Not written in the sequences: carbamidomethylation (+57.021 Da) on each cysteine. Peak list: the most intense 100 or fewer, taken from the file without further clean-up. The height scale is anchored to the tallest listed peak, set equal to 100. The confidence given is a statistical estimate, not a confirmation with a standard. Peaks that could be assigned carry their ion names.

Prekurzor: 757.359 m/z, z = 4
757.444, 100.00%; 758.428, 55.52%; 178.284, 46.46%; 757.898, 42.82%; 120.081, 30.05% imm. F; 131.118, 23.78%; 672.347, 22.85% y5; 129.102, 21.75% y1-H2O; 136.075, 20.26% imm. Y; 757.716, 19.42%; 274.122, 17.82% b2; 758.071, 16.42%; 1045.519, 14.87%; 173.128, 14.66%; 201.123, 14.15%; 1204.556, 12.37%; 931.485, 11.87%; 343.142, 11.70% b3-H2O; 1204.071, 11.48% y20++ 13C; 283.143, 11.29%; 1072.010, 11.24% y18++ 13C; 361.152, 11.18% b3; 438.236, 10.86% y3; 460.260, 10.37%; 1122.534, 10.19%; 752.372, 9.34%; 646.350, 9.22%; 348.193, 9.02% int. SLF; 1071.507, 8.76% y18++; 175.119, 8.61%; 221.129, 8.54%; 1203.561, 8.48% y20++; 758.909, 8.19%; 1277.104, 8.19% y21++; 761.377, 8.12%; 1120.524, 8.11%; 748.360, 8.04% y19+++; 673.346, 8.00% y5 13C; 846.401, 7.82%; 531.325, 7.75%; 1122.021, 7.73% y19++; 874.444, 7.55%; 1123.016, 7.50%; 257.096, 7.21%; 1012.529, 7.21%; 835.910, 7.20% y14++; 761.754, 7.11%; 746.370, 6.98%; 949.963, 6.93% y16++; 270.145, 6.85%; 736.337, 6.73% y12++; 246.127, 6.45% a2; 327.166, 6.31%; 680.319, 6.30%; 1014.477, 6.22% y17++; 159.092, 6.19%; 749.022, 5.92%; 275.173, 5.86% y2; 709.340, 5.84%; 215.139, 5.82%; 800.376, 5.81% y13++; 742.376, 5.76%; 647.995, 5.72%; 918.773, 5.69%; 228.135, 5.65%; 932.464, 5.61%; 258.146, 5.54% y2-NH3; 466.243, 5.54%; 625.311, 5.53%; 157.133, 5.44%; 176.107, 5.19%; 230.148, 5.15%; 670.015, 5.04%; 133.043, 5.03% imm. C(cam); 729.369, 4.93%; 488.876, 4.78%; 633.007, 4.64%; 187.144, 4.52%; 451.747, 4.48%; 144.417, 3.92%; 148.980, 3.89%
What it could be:
* LCSLFYTNEEVAKNTHCSSLPHYQK: 99%
Mods: only the fixed ones
Elemental formula: C132H200N36O42S2
Organism: Mus musculus
Residues the ladder does not order: L1-C2, E10-V11, N14-L20, P21-H22, Q24-K25

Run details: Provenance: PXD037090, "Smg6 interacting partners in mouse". The sample was prepared from Mus musculus. Conditions of this sample: material: chromatoid body from testis; genotype: Smg6 germ-cell conditional knockout (Ngn3-Cre); extract: DDX4 immunoprecipitation (chromatoid body isolation). Peptides were generated by digestion with trypsin. Setup: LTQ Orbitrap Elite, HCD.